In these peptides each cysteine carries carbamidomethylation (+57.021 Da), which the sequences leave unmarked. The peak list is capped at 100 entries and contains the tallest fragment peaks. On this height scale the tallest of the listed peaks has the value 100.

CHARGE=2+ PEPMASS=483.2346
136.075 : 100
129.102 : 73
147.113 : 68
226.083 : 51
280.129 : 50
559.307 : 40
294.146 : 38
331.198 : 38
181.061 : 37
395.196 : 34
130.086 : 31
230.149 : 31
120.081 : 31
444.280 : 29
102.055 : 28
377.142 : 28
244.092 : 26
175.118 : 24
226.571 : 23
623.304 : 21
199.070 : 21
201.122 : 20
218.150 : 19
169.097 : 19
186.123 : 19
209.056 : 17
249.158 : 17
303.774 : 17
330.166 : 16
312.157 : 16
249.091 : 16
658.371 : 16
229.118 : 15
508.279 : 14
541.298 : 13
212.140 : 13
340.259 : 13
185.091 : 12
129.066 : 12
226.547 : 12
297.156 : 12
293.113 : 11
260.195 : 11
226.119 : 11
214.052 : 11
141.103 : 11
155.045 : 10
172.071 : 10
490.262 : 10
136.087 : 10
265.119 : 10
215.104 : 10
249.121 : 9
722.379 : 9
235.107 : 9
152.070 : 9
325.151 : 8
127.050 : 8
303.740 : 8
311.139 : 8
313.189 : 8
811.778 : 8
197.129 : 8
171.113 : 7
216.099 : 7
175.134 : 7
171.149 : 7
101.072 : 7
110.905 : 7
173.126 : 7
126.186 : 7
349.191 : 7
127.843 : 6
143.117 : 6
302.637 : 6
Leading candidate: ENVDLTM(+15.99)K (confidence 99%)
Mods: oxidation on M7 | Formula: C39H68N10O16S | Explained intensity: 41% | Neutral mass: 964.455 Da
Matched peaks: 147.113 y1, 294.146 y2, 395.196 y3, 508.279 y4, 623.304 y5, 312.157 y5++, 722.379 y6, 244.092 b2, 129.102 y1-H2O, 130.086 y1-NH3, 230.149 y2-CH4SO, 331.198 y3-CH4SO, 444.280 y4-CH4SO, 559.307 y5-CH4SO, 226.083 b2-H2O, 325.151 b3-H2O, 102.055 a1, 216.099 a2, 330.166 int DLT

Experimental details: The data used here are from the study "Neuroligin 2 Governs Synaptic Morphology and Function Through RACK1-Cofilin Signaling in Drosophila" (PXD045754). This one is from Drosophila melanogaster. Sample details: extract: affinity pull-down. The digestion used trypsin. For these measurements the instrument was Q Exactive and fragmentation was done by HCD.